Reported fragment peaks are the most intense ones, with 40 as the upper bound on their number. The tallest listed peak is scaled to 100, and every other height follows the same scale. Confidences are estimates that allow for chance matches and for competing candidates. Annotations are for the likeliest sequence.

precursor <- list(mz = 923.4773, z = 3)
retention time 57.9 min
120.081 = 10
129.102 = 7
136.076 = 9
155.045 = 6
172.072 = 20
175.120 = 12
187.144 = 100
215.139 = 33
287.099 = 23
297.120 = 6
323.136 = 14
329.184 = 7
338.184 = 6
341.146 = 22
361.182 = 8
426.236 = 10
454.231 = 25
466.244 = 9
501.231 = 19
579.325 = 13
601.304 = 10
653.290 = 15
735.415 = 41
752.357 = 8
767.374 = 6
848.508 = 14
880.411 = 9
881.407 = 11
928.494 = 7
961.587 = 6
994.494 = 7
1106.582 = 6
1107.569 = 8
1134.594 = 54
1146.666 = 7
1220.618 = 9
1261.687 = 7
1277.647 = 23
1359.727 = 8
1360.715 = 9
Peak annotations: immonium Y 136.08 | int(NG) 172.07 | y1 175.12 | a2 187.14 | b2 215.14 | int(NGD) 287.10 | b3 329.18 | y2 338.18 | y3 466.24 | b5 501.23 | y4 579.33 | y6 735.42 | y7 848.51 | y17^2 928.49 | y8 961.59 | y21^2 1134.59 | y11 1146.67 | y23^2 1220.62 | y12 1261.69 | y24^2 1277.65
Candidates:
- TINGDPESVASLHWDGGALLGVLQYR (good, 90%)
Chemical formula: C123H190N34O39
Monoisotopic mass: 2767.3929 Da
Matched intensity: 67%
Bonds covered: 13 of 25
Residues whose order the peaks leave open: T1-I2, G4-D5, P6-V9, A10-W14, G16-A18, G21-V22

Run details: The sample is from Homo sapiens. Tandem mass spectra were obtained by HCD.